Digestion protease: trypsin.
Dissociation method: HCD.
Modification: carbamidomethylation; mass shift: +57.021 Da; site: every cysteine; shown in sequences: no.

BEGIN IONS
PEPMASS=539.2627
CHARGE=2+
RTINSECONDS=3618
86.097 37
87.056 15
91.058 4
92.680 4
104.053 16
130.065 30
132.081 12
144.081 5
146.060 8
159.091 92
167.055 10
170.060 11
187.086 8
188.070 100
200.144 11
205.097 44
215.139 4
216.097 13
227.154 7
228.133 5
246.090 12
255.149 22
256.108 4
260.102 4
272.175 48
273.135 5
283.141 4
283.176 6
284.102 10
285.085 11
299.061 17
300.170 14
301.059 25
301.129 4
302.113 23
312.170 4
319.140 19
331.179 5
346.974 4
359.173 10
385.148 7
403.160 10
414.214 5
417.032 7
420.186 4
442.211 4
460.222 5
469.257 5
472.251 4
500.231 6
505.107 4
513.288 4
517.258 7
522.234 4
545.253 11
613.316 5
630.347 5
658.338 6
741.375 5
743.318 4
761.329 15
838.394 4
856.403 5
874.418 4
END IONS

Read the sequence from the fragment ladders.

The precursor, m/z 539.2627 with charge state 2+, has neutral mass 1076.511 Da.

y fragments, read from the C-terminus, starting with one water and one proton (19.018):
y1 205.097: +186.079 = W
y2 319.140: +114.043 = N
y3 420.186: +101.046 = T
Last y -> MH+ (whole peptide): 657.33 = a stretch of undetermined residues

The b-ion series, read from the N-terminus, with a start of 1.007 (one proton):
b2 300.170: +299.163 = possibly L/I + W (order not shown)
b(n) 414.214: +114.044 = possibly N, or G + G
b(n) 545.253: +131.039 = M
b(n) 658.338: +113.085 = L/I
MH+ minus water minus the last b ion: 401.17 = a stretch of undetermined residues

Reading, N- to C-terminus: {299.163}{114.044}MLTNW (unresolved stretches are given as masses). Mass does not tell L from I, so L stands for either.

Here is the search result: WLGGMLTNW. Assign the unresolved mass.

299.163: WL, 299.163 by calculation
114.044: GG, 114.043 by calculation
Calculated mass 1076.511 Da; observed 1076.511 Da.

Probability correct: 99%
Assignments:
86.097 → immonium L/I
87.056 → immonium N
104.053 → immonium M
159.091 → immonium W
187.086 → y1-H2O
205.097 → y1
215.139 → int LT
216.097 → int TN
228.133 → int LGG
246.090 → int GGM
272.175 → a2
300.170 → b2
301.129 → y2-H2O
302.113 → y2-NH3
319.140 → y2
359.173 → int LGGM
403.160 → y3-NH3
414.214 → b4
420.186 → y3
460.222 → int MLTN
517.258 → a5
545.253 → b5
630.347 → a6
658.338 → b6
741.375 → b7-H2O
761.329 → y7-NH3
856.403 → b8-NH3
874.418 → y8-NH3